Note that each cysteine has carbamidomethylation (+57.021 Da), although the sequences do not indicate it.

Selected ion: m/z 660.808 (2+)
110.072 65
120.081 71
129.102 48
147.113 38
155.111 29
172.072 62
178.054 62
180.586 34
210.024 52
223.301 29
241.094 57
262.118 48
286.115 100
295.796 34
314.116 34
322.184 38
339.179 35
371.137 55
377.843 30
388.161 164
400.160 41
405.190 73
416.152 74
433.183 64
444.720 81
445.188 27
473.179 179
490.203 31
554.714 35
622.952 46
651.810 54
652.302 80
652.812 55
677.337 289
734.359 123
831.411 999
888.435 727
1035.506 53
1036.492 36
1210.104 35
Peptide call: GGGNFGPGPGSNFR (firm, 99%)
Molecular formula: C57H81N19O18
Theoretical neutral mass: 1319.6007 Da
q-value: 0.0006
Protein match: Heterogeneous nuclear ribonucleoproteins A2/B1 (HNRNPA2B1, P22626)
Protein positions: 215-228
Labelled peaks: 120.081 -> imm(F); 172.072 -> b3; 262.118 -> internal-NF; 286.115 -> b4; 322.184 -> y2; 405.190 -> a5; 433.183 -> b5; 444.720 -> y9^2+; 473.179 -> b6-NH3; 490.203 -> b6; 652.302 -> prec-NH3^2+; 677.337 -> y6; 734.359 -> y7; 831.411 -> y8; 888.435 -> y9; 1035.506 -> y10

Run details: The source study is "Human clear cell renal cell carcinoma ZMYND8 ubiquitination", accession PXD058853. Derived from Homo sapiens. The study asks how the ubiquitin ligase adaptor SPOP modifies ZMYND8 in clear cell renal cell carcinoma and drives mTOR inhibitor resistance. For this dataset, tagged ZMYND8 was co-expressed with ubiquitin and SPOP in 293T cells and immunopurified (anti-HA or anti-Flag) to map ubiquitination sites. Conditions of this sample: strain: HEK293T; material: cell lysate immunoprecipitate; genotype: overexpression of tagged ZMYND8, ubiquitin and SPOP. Peptides were generated by digestion with trypsin. Measured on LTQ Orbitrap Elite. Where isotope peaks gave a fragment's charge, it was converted to its singly charged m/z.